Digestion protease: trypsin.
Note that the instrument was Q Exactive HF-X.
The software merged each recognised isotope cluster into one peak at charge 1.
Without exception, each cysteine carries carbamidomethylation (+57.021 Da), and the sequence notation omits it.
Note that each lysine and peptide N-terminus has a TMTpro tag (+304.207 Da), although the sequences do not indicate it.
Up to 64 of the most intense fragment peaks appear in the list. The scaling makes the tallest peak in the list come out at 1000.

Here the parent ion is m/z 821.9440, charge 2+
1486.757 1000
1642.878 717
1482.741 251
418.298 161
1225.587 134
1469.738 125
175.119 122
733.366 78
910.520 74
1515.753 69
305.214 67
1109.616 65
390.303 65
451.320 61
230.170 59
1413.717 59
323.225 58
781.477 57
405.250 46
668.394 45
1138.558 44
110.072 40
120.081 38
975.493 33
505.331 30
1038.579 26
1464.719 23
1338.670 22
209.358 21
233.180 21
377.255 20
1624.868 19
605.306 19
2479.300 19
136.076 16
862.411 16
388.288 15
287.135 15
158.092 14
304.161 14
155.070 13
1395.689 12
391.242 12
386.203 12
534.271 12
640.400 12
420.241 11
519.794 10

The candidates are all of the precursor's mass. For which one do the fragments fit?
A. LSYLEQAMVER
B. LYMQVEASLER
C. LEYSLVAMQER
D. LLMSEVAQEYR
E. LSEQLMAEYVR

A
b and y ions that find a matching peak: 16 for A, 4 for B, 6 for C, 3 for D and 5 for E.

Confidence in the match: 0.99
Fragment assignments: 1642.88 -> p; 418.30 -> b1; 1225.59 -> y10; 175.12 -> y1; 733.37 -> y6; 910.52 -> b5; 305.21 -> cleaved tag; 1109.62 -> b7; 390.30 -> a1; 781.48 -> b4; 668.39 -> b3; 1138.56 -> y9; 975.49 -> y8; 505.33 -> b2; 1038.58 -> b6; 605.31 -> y5; 136.08 -> Imm-Y; 862.41 -> y7; 287.14 -> y2-NH3; 158.09 -> y1-NH3; 304.16 -> y2; 386.20 -> y3-NH3; 534.27 -> y4; 640.40 -> a3